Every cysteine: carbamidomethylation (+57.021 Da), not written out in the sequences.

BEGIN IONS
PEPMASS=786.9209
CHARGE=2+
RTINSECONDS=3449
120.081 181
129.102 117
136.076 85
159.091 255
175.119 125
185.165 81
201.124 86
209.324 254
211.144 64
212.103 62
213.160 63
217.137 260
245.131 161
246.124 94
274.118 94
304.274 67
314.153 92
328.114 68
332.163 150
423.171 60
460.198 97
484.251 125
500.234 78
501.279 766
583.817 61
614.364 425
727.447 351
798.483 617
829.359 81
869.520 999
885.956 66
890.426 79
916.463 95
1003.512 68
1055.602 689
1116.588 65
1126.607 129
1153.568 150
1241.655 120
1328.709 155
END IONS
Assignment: MLSWWAALLPQTR
Match probability: 99%
Also possible: none found
Intensity explained: 74%
Cleavages seen: 9 of 12
Precursor neutral mass: 1571.827 Da
Order not shown by the fragments: M1-L2, P10-T12
What each peak is: {"y1": 175.12, "y4": 501.28, "y5": 614.36, "y6": 727.45, "y7": 798.48, "y8": 869.52, "y9": 1055.60, "y11": 1328.71, "b2": 245.13, "b3": 332.16, "y4-NH3": 484.25, "b3-H2O": 314.15, "b4-H2O": 500.23, "a2": 217.14, "int. LS": 201.12, "int. LP": 211.14, "int. SW-CO": 246.12, "int. SW": 274.12, "int. SWW": 460.20, "imm W": 159.09}

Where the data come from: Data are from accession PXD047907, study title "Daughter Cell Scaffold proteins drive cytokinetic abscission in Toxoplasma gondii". Sample: Toxoplasma gondii GT1. Conditions of this sample: material: tachyzoites. The peptides come from proteins digested with trypsin. Note that the instrument was Q Exactive.